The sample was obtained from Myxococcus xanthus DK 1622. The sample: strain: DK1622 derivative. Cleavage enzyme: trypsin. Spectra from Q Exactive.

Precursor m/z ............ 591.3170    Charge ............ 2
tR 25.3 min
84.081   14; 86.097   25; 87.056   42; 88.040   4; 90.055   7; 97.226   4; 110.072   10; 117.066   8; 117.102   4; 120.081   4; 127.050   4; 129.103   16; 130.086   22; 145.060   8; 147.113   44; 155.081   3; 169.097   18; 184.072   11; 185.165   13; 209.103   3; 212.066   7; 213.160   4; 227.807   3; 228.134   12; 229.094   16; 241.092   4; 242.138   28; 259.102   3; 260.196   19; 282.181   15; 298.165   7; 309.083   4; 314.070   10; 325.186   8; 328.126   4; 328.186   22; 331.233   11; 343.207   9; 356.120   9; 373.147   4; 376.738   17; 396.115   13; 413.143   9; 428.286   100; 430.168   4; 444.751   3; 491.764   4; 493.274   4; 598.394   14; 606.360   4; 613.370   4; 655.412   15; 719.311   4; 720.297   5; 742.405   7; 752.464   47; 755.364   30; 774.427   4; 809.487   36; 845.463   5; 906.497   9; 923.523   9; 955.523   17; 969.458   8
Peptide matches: {"GSNNGPGGLPAIK": "99%"}
PTMs: none; Chemical formula: C50H84N16O17; Mass error: -0.5 ppm; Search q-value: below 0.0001; Source protein: Peptidase, M48 (Ste24 endopeptidase) family (MXAN_5933, Q1CZV3); Taxon: Myxococcus xanthus; Order taken from the database: G1-S2, G8-L9
Peak labels: {"147.11": "y1 +K", "260.20": "y2 +I", "331.23": "y3 +A", "428.29": "y4 +P", "598.39": "y6 +GL", "655.41": "y7 +G", "752.46": "y8 +P", "376.74": "y8++", "809.49": "y9 +G", "923.52": "y10 +N", "145.06": "b2 +GS", "259.10": "b3 +N", "373.15": "b4 +N", "430.17": "b5 +G", "129.10": "y1-H2O", "130.09": "y1-NH3", "906.50": "y10-NH3", "127.05": "b2-H2O", "241.09": "b3-H2O", "356.12": "b4-NH3", "413.14": "b5-NH3", "117.07": "a2", "155.08": "GP internal", "169.10": "PA internal", "228.13": "GGL internal", "229.09": "NN internal", "282.18": "LPA internal", "325.19": "PGGL internal", "493.27": "PGGLPA internal", "84.08": "imm K-NH3", "86.10": "imm L/I", "87.06": "imm N"}